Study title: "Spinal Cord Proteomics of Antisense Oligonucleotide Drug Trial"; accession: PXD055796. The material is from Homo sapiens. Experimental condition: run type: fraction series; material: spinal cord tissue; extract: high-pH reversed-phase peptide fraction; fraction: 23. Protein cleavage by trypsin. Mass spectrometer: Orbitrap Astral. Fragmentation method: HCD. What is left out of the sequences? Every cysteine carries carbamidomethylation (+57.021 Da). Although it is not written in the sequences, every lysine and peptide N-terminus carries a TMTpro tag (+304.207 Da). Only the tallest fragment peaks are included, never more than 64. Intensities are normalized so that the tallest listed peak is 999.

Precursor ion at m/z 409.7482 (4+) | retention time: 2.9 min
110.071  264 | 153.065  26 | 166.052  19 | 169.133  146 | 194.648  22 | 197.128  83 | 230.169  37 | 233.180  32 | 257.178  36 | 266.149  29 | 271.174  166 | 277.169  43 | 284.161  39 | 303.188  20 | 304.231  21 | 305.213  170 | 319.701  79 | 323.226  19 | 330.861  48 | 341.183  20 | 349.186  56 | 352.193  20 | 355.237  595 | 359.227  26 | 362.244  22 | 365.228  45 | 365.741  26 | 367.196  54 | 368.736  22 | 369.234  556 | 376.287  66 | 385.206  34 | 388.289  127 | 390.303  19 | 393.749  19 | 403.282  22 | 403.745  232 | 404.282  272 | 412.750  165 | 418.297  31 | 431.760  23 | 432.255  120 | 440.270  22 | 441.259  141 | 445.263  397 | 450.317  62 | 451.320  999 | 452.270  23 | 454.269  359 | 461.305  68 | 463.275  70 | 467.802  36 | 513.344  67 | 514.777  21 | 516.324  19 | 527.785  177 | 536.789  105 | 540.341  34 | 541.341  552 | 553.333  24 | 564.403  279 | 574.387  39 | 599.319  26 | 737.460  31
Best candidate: VHPVSTM[Oxidation]IK - almost certain, 99%
Formula: C61[13C]14H128N14[15N]4O19S; Calculated monoisotopic mass: 1634.9675 Da; Precursor error: -2.3 ppm; Cleavages seen: 8 of 8; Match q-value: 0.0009
Identified fragments:
imm(H) 110.071
internal PV-CO 169.133
internal PV 197.128
internal PVS-H2O 266.149
b2 2+ 271.174
internal PVS 284.161
tag ion 305.213
b3 2+ 319.701
b4 2+ 369.234
a1 376.287
internal PVST 385.206
prec-CH4SO 4+ 393.749
b5-H2O 2+ 403.745
b1 404.282
b5 2+ 412.750
y5-H2O 2+ 441.259
y1 451.320
b6-H2O 2+ 454.269
b6 2+ 463.275
a2 513.344
b7-H2O 2+ 527.785
b7 2+ 536.789
b2 541.341
y2 564.403
b4 737.460